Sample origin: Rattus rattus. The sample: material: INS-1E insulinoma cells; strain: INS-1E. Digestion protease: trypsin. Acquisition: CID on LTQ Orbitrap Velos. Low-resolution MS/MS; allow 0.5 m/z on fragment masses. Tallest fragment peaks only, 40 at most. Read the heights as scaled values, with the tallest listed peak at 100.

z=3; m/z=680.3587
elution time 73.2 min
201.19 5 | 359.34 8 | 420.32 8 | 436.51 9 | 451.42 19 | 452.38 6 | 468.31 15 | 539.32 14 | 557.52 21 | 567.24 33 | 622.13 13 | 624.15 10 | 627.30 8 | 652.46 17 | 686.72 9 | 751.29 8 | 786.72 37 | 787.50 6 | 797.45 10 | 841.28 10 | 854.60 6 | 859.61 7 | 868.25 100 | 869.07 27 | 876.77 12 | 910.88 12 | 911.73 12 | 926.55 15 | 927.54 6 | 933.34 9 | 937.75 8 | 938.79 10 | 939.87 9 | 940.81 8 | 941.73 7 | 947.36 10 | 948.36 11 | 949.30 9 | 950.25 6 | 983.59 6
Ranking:
1. (itraq8)-YAEEELEQVREALR (confidence 99%)
Modifications: an iTRAQ 8-plex tag on the N-terminus | Observed mass: 2038.054 Da
Assigned peaks:
201.19 5 = ? | 359.34 8 = y3 | 420.32 8 = ? | 436.51 9 = y7^2+ | 451.42 19 = ? | 452.38 6 = ? | 468.31 15 = b1 | 539.32 14 = b2 | 557.52 21 = y9^2+ | 567.24 33 = ? | 622.13 13 = y10^2+ | 624.15 10 = ? | 627.30 8 = y5-NH3 | 652.46 17 = ? | 686.72 9 = y11^2+ | 751.29 8 = y12^2+ | 786.72 37 = y13^2+ | 787.50 6 = ? | 797.45 10 = b4 | 841.28 10 = b11^2+ | 854.60 6 = y7-NH3 | 859.61 7 = ? | 868.25 100 = ? | 869.07 27 = ? | 876.77 12 = b12^2+ | 910.88 12 = ? | 911.73 12 = ? | 926.55 15 = b5 | 927.54 6 = b5 isotope | 933.34 9 = b13^2+ | 937.75 8 = ? | 938.79 10 = ? | 939.87 9 = ? | 940.81 8 = ? | 941.73 7 = ? | 947.36 10 = ? | 948.36 11 = ? | 949.30 9 = ? | 950.25 6 = ? | 983.59 6 = y8-NH3